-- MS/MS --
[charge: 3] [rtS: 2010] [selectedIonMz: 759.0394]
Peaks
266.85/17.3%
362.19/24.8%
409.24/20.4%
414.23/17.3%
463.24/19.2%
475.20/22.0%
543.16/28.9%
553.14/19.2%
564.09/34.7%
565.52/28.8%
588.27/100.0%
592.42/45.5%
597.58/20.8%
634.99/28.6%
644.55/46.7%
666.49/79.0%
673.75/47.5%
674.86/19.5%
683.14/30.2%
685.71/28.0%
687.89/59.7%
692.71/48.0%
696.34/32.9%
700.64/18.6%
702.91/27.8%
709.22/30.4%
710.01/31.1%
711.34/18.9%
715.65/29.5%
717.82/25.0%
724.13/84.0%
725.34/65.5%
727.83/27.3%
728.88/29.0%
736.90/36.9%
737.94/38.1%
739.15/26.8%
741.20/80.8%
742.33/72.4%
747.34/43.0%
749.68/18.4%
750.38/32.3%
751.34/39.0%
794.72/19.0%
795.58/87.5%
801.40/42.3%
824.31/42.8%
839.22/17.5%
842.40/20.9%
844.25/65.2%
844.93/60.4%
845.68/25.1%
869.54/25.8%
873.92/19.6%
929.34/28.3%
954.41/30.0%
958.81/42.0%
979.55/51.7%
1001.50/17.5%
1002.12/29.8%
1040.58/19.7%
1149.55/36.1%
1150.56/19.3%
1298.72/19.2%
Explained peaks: 362.19: y3, 414.23: b4, 543.16: b5, 564.09: b10++, 588.27: y5, 592.42: b11++, 673.75: b12++, 717.82: y12++, 728.88: b13-H2O++, 737.94: b13++, 741.20: b7, 794.72: b14++, 801.40: y7, 842.40: b8, 844.25: b15++, 929.34: y8, 979.55: b9, 1149.55: y10, 1150.56: y10 13C
Call: GREAEPTTHFGYQNVPESQK
Estimated confidence: 99%
Other candidates: -
Intensity explained: 33%
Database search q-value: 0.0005
Order not shown by the fragments: G1-A4, P6-T7, P16-E17, S18-K20

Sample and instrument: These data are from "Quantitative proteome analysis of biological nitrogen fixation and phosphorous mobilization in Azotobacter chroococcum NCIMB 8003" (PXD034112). The sample: organism: Azotobacter chroococcum; strain: NCIMB 8003; material: cells. For digestion, trypsin was used. The mass spectrometer used was Orbitrap Fusion, with CID as the fragmentation method. Low-resolution MS/MS; allow 0.5 m/z on fragment masses.